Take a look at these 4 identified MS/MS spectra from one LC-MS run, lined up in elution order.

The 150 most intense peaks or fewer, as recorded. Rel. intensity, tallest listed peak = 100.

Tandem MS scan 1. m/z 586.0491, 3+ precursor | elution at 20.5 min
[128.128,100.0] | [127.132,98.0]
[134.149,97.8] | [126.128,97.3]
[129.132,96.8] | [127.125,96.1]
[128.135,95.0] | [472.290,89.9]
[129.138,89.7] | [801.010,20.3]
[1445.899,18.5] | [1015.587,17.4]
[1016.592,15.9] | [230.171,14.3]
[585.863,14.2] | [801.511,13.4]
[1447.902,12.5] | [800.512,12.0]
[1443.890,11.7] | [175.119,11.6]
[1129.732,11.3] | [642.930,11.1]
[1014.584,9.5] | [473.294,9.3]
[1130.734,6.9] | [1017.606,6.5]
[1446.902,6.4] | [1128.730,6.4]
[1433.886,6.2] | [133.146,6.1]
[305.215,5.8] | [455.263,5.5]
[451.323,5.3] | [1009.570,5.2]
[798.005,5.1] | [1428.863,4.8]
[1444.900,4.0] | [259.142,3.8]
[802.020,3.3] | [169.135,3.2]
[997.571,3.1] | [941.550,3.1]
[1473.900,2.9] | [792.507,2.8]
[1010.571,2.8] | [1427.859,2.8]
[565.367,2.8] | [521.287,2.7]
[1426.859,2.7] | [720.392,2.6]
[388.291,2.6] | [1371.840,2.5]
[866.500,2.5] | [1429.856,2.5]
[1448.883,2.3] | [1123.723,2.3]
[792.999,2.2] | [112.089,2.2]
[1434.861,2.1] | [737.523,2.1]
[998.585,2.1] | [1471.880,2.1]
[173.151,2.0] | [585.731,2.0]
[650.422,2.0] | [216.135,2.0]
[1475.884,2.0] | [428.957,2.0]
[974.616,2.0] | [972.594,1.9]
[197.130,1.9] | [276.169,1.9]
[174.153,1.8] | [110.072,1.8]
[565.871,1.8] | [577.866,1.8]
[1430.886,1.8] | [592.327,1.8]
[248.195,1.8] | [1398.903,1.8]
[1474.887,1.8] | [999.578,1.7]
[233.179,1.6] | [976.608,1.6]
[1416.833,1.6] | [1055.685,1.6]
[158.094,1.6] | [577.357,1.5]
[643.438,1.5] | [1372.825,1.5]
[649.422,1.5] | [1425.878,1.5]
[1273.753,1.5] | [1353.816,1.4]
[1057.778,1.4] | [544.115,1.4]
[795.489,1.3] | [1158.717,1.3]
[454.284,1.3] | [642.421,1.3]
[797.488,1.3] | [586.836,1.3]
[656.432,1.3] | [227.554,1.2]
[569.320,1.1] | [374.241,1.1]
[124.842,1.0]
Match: [TMTpro]-K[TMTpro]K[TMTpro]DPVTR
Confidence: strong, 95%
Organism: Mus musculus
Precursor neutral mass: 1755.125 Da
Residues whose order the peaks leave open: K2-D3, P4-V5
Fragment annotation: 175.12 y(1), 276.17 y(2), 472.29 y(4), 737.52 b(1), 642.93 b(3) 2+, 158.09 y(1)-NH3, 259.14 y(2)-NH3, 454.28 y(4)-H2O, 455.26 y(4)-NH3, 112.09 imm. R-NH3, 305.22 intact tag, 126.13 reporter ion, 127.13 reporter ion, 127.13 reporter ion, 128.13 reporter ion, 128.14 reporter ion, 129.13 reporter ion, 129.14 reporter ion, 133.15 reporter ion, 134.15 reporter ion, 473.29 y(4) 13C, 643.44 b(3) 2+ 13C

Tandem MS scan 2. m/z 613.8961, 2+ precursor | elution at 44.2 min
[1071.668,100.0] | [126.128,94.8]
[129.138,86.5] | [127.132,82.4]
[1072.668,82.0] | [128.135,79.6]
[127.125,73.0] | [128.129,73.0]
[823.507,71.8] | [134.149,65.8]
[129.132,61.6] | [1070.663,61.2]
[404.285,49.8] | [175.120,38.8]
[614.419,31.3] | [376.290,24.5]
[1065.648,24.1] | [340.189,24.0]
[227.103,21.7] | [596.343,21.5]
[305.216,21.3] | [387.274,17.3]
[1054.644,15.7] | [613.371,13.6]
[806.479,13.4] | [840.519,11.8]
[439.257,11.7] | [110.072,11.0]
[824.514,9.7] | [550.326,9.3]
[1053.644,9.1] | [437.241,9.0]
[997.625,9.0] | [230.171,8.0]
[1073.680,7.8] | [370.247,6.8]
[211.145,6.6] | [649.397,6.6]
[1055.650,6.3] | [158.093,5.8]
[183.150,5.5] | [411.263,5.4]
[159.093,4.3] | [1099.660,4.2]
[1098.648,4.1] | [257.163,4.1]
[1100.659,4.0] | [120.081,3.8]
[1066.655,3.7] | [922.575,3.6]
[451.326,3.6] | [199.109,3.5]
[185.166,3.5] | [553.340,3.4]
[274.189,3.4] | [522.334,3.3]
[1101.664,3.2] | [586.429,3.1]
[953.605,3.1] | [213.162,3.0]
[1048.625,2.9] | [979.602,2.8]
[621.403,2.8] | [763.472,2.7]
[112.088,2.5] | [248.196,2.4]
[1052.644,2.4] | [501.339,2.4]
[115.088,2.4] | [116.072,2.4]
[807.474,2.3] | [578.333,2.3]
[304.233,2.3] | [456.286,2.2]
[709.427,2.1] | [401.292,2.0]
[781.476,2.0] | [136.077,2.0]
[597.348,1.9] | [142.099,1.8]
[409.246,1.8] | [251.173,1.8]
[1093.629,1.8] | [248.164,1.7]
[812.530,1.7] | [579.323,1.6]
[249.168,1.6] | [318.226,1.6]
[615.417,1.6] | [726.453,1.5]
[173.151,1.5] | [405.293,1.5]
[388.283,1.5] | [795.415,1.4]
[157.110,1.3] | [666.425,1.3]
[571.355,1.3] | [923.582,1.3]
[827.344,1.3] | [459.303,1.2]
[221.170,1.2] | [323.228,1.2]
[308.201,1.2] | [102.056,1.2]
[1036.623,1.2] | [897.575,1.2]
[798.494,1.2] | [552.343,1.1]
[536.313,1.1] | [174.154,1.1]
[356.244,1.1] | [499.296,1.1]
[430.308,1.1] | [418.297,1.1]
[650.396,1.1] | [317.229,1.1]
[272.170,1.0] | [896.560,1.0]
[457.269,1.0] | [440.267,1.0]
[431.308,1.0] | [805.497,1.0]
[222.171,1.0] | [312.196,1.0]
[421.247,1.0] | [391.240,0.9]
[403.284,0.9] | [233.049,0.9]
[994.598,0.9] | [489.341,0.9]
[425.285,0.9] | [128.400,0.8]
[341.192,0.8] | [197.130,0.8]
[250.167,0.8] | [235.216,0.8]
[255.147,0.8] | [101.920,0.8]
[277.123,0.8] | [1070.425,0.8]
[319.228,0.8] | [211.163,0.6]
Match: [TMTpro]-VPLPELVR
Confidence: strong, 90%
Organism: Mus musculus
Precursor neutral mass: 1225.778 Da
Residues whose order the peaks leave open: L3-E5
Fragment annotation: 175.12 y(1), 274.19 y(2), 387.27 y(3), 726.45 y(6), 823.51 y(7), 404.29 b(1), 501.34 b(2), 840.52 b(5), 953.61 b(6), 157.11 y(1)-H2O, 158.09 y(1)-NH3, 257.16 y(2)-NH3, 370.25 y(3)-NH3, 596.34 y(5)-NH3, 709.43 y(6)-NH3, 805.50 y(7)-H2O, 806.48 y(7)-NH3, 376.29 a(1), 586.43 a(3), 812.53 a(5), 308.20 int. PLP, 340.19 int. LPE, 437.24 int. PLPE, 439.26 int. PELV, 550.33 int. PLPEL, 649.40 int. PLPELV, 102.06 imm. E, 112.09 imm. R-NH3, 305.22 intact tag, 126.13 reporter ion, 127.13 reporter ion, 127.13 reporter ion, 128.13 reporter ion, 128.14 reporter ion, 129.13 reporter ion, 129.14 reporter ion, 134.15 reporter ion, 341.19 int. LPE 13C, 405.29 b(1) 13C, 597.35 y(5)-NH3 13C, 650.40 int. PLPELV 13C, 824.51 y(7) 13C

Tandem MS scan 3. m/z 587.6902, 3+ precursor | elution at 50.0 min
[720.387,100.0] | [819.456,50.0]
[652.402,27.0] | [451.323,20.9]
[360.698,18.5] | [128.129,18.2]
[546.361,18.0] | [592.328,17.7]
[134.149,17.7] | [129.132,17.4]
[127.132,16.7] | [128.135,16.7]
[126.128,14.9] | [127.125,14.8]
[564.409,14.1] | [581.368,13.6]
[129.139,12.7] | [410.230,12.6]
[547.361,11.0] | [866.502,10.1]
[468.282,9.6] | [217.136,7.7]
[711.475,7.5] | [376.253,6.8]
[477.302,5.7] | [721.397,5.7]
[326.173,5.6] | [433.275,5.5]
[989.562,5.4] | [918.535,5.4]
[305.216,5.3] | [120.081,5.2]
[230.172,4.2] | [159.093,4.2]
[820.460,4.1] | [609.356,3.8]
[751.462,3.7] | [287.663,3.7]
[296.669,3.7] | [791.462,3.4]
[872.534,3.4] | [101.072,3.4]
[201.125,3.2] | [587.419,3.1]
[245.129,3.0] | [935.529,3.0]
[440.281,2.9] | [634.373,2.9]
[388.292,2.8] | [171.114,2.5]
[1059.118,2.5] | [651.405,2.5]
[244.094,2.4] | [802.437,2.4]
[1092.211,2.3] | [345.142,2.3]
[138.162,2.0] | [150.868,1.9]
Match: [TMTpro]-YLAVDSPFLK[TMTpro]
Confidence: very strong, 99%
Organism: Mus musculus
Precursor neutral mass: 1760.049 Da
Residues whose order the peaks leave open: V4-D5, S6-P7
Fragment annotation: 451.32 y(1), 564.41 y(2), 711.48 y(3), 468.28 b(1), 581.37 b(2), 652.40 b(3), 866.50 b(5), 935.53 b(6)-H2O, 440.28 a(1), 120.08 imm. F, 305.22 intact tag, 126.13 reporter ion, 127.13 reporter ion, 127.13 reporter ion, 128.13 reporter ion, 128.14 reporter ion, 129.13 reporter ion, 129.14 reporter ion, 134.15 reporter ion

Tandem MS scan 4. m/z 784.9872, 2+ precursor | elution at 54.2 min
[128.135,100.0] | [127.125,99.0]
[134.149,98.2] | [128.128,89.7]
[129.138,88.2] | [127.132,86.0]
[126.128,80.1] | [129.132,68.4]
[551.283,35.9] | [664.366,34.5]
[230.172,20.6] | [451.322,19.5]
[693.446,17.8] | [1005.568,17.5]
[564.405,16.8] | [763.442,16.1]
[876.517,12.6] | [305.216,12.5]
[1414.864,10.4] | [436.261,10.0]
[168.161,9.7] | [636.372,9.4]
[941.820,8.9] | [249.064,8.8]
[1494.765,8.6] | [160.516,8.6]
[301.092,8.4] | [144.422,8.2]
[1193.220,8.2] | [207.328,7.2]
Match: [TMTpro]-MDLVLELK[TMTpro]
Confidence: very strong, 99%
Organism: Mus musculus
Precursor neutral mass: 1567.960 Da
Residues whose order the peaks leave open: none
Fragment annotation: 451.32 y(1), 564.41 y(2), 693.45 y(3), 436.26 b(1), 551.28 b(2), 664.37 b(3), 763.44 b(4), 876.52 b(5), 1005.57 b(6), 636.37 a(3), 305.22 intact tag, 126.13 reporter ion, 127.13 reporter ion, 127.13 reporter ion, 128.13 reporter ion, 128.14 reporter ion, 129.13 reporter ion, 129.14 reporter ion, 134.15 reporter ion

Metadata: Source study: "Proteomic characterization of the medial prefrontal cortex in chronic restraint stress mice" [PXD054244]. Source organism: Mus musculus. Conditions of this sample: material: medial prefrontal cortex. Cleaved with trypsin. The data come from Orbitrap Fusion Lumos.